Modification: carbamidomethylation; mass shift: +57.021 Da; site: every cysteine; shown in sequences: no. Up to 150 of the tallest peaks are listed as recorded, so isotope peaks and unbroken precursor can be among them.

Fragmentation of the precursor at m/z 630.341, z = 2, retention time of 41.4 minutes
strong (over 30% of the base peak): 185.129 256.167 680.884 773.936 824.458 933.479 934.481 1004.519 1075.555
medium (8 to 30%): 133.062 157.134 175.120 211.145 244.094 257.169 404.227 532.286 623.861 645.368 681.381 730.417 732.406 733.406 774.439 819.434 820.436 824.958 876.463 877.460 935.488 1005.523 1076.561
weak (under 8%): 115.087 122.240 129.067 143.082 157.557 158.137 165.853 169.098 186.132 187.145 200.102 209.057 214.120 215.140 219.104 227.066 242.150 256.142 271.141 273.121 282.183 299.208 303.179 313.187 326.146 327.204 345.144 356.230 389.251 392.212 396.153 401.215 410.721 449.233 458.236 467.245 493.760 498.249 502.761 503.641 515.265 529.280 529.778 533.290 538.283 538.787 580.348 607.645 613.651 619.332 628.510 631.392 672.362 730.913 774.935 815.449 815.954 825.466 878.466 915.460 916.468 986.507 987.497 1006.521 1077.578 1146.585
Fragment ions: 115.087 int AA-CO; 129.067 int AG; 143.082 int AA; 157.134 a(2); 158.137 a(2) isotope; 175.120 y(1); 185.129 b(2); 186.132 b(2) isotope; 200.102 int AAG; 214.120 int AAA; 242.150 int LQ; 256.167 b(3); 257.169 b(3) isotope; 271.141 int AAAG; 273.121 int AGGS; 299.208 a(4); 303.179 y(2); 327.204 b(4); 401.215 y(7)-H2O++; 404.227 y(3); 458.236 y(9)-H2O++; 467.245 y(9)++; 493.760 y(10)-H2O++; 502.761 y(10)++; 515.265 y(4)-NH3; 529.280 y(11)-H2O++; 529.778 y(11)-H2O++ isotope; 532.286 y(4); 533.290 y(4) isotope; 538.283 y(11)++; 538.787 y(11)++ isotope; 645.368 y(5); 732.406 y(6); 733.406 y(6) isotope; 819.434 y(7); 820.436 y(7) isotope; 876.463 y(8); 877.460 y(8) isotope; 878.466 y(8) 2nd isotope; 915.460 y(9)-H2O; 916.468 y(9)-H2O isotope; 933.479 y(9); 934.481 y(9) isotope; 935.488 y(9) 2nd isotope; 986.507 y(10)-H2O; 987.497 y(10)-NH3; 1004.519 y(10); 1005.523 y(10) isotope; 1006.521 y(10) 2nd isotope; 1075.555 y(11); 1076.561 y(11) isotope; 1146.585 y(12)
Candidate peptides:
- LAAAGGSSLQTQR - 99%
PTMs: none | Molecular formula: C51H90N18O19 | Calculated mass: 1258.6630 Da | Intensity explained: 66% | Protein match: Prickle-like protein 4 (PRICKLE4, Q2TBC4) | Protein's organism: Homo sapiens

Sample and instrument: Sample origin: Homo sapiens. Fragmentation = HCD.